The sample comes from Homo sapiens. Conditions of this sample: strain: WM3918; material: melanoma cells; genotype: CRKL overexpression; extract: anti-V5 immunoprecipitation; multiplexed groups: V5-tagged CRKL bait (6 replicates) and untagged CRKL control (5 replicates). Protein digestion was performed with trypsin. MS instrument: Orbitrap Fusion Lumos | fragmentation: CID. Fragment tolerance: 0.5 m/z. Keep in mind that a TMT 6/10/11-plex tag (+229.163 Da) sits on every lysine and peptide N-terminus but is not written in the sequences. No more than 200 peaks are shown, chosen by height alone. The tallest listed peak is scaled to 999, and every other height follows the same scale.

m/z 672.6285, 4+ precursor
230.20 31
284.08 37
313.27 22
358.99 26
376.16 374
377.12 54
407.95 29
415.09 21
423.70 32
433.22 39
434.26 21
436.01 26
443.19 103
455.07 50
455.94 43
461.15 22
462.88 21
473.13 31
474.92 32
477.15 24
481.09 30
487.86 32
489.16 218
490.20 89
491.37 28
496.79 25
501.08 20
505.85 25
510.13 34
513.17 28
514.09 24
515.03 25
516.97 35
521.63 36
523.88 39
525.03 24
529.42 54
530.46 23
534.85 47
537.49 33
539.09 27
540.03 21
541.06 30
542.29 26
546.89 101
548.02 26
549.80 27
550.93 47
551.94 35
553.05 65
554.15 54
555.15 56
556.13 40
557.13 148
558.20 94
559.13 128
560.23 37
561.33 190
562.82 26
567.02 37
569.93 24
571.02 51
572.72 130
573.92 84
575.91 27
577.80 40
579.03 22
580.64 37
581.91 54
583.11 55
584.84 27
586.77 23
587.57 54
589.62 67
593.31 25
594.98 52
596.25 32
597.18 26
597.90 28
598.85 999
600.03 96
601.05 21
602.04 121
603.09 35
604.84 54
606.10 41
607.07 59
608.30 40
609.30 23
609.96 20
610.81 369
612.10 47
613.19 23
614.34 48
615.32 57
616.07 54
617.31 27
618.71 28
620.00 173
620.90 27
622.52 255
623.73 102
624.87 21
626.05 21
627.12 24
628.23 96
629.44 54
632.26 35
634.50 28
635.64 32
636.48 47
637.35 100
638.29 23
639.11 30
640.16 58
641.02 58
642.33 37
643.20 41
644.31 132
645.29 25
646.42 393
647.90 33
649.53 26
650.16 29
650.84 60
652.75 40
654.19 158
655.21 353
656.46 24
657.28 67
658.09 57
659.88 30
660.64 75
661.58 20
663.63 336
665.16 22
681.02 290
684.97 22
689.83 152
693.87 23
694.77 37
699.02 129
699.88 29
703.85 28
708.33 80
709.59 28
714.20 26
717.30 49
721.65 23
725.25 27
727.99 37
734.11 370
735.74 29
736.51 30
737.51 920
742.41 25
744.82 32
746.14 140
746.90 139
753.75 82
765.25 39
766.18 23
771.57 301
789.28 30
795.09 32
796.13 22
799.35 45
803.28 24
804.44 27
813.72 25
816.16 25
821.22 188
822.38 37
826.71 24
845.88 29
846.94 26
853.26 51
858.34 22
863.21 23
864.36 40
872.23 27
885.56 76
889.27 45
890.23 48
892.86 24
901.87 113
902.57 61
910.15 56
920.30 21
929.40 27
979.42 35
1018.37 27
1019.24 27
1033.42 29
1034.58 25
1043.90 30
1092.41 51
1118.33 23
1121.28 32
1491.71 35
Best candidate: GAIETYQEVASLPDVPADLLK
Conf.: 0.99
Modified residues: only the fixed ones | Formula: C116[13C]8H201N25[15N]2O38 | Calculated monoisotopic mass: 2686.4835 Da | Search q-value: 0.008 | Taxon: Homo sapiens | Precursor neutral mass: 2686.485 Da | Stretches of unproven order: G1-Y6, Q7-E8, P13-V15, P16-A17, D18-L19
Fragment annotation: 376.16 y1, 489.16 y2, 717.30 y4, 598.85 y9^2, 655.21 y10^2, 699.02 y11^2, 734.11 y12^2, 864.36 b6, 561.33 b8^2, 610.81 b9^2, 646.42 b10^2, 1491.71 b12, 746.14 b12^2, 901.87 b15^2, 637.35 b10-18^2, 681.02 b11-18^2, 737.51 b12-18^2, 443.19 a3 or y6^2, 689.83 b11^2 or y11-18^2, 377.12 y1 isotope, 490.20 y2 isotope